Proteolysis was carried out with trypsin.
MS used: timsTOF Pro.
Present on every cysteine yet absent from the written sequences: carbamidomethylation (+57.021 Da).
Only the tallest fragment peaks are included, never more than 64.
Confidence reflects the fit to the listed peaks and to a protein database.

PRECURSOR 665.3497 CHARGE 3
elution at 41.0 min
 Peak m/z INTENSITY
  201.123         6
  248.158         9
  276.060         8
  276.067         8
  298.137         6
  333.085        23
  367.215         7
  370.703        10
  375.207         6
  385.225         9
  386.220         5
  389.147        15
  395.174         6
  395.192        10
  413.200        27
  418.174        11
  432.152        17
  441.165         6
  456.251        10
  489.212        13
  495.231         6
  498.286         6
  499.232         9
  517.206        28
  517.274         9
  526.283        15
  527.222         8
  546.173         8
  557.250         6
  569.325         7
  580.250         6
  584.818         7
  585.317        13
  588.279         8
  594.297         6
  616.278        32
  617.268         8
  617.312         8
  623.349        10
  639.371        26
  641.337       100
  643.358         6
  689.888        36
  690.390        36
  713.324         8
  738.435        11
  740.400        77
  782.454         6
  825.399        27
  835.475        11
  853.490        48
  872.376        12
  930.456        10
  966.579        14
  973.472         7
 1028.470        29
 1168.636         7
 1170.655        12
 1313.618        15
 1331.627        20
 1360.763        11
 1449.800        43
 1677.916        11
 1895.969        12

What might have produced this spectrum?
1. VGCDLAPLSDILVGQAHTK, confident

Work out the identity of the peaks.
201.123 -> LS internal | 248.158 -> y2 | 333.085 -> GCD internal | 367.215 -> y3-18 | 370.703 -> y7^2+ | 385.225 -> y3 | 389.147 -> CDL internal | 413.200 -> PLSD internal | 432.152 -> b4 | 456.251 -> y4 | 526.283 -> PLSDI internal | 527.222 -> b5-18 | 584.818 -> y11^2+ | 588.279 -> a6 | 616.278 -> b6 | 639.371 -> PLSDIL internal | 641.337 -> y6 | 689.888 -> y13^2+ | 690.390 -> y13^2+ M+1 | 713.324 -> b7 | 740.400 -> y7 | 835.475 -> y8-18 | 853.490 -> y8 | 966.579 -> y9 | 1028.470 -> b10 | 1168.636 -> y11 | 1360.763 -> y13-18 | 1449.800 -> y14 | 1677.916 -> y16

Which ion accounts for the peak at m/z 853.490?
You are looking at y8 at m/z 853.490, which corresponds to the last 8 residues (LVGQAHTK), charge 1+.